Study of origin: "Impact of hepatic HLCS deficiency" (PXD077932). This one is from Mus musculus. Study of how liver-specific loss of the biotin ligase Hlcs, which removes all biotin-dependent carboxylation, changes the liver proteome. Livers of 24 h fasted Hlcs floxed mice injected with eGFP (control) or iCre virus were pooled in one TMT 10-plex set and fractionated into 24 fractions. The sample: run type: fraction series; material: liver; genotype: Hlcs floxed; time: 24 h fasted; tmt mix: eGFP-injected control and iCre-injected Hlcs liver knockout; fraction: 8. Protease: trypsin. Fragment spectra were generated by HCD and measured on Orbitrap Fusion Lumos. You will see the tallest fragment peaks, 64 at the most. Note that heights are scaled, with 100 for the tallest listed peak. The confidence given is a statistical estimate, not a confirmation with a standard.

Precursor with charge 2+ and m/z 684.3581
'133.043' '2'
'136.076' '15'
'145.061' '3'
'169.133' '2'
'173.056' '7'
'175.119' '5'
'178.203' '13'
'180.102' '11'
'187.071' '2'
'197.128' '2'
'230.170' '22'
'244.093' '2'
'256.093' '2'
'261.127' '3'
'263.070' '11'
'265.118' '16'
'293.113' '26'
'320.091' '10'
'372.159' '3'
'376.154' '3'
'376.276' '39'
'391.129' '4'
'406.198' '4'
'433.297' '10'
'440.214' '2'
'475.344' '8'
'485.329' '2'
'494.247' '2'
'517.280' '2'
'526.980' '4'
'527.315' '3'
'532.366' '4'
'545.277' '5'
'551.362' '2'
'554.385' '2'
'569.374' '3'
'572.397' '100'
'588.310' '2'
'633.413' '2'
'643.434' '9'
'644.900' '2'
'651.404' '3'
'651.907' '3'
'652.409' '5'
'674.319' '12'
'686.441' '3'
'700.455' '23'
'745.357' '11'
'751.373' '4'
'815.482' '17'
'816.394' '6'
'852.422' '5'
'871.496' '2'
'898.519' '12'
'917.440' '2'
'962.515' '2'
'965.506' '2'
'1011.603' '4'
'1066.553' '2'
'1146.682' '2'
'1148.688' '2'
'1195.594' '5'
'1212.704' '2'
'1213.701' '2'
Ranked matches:
* YEIM(ox)DGAPVK(tmt) (prob. 99%)
Elemental formula: C58[13C]4H99N12[15N]O19S
Precursor error: +0.8 ppm
Explained intensity: 69%
Cleavages seen: 8 of 9
Protein: Vacuolar protein sorting-associated protein 26A (Vps26a, P40336)
Protein positions: 233-242
Organism: Mus musculus
Observed mass: 1366.702 Da
Interpreted peaks:
'133.043' '2' ?
'136.076' '15' Imm-Y
'145.061' '3' int DG-CO
'169.133' '2' int PV-CO
'173.056' '7' int DG
'175.119' '5' ?
'178.203' '13' ?
'180.102' '11' ?
'187.071' '2' ?
'197.128' '2' int PV
'230.170' '22' whole tag
'244.093' '2' int DGA
'256.093' '2' ?
'261.127' '3' int IM(ox)
'263.070' '11' int M(ox)D
'265.118' '16' a2+
'293.113' '26' b2+
'320.091' '10' int M(ox)DG
'372.159' '3' ?
'376.154' '3' int IM(ox)D
'376.276' '39' y1+
'391.129' '4' int M(ox)DGA
'406.198' '4' b3+
'433.297' '10' ?
'440.214' '2' ?
'475.344' '8' y2+
'485.329' '2' ?
'494.247' '2' ?
'517.280' '2' ?
'526.980' '4' ?
'527.315' '3' ?
'532.366' '4' ?
'545.277' '5' ?
'551.362' '2' ?
'554.385' '2' y3-H2O+
'569.374' '3' ?
'572.397' '100' y3+
'588.310' '2' ?
'633.413' '2' ?
'643.434' '9' y4+
'644.900' '2' ?
'651.404' '3' ?
'651.907' '3' ?
'652.409' '5' ?
'674.319' '12' ?
'686.441' '3' ?
'700.455' '23' y5+
'745.357' '11' ?
'751.373' '4' ?
'815.482' '17' y6+
'816.394' '6' ?
'852.422' '5' ?
'871.496' '2' ?
'898.519' '12' y7-CH4SO+
'917.440' '2' ?
'962.515' '2' y7+
'965.506' '2' ?
'1011.603' '4' y8-CH4SO+
'1066.553' '2' ?
'1146.682' '2' ?
'1148.688' '2' ?
'1195.594' '5' ?
'1212.704' '2' ?
'1213.701' '2' ?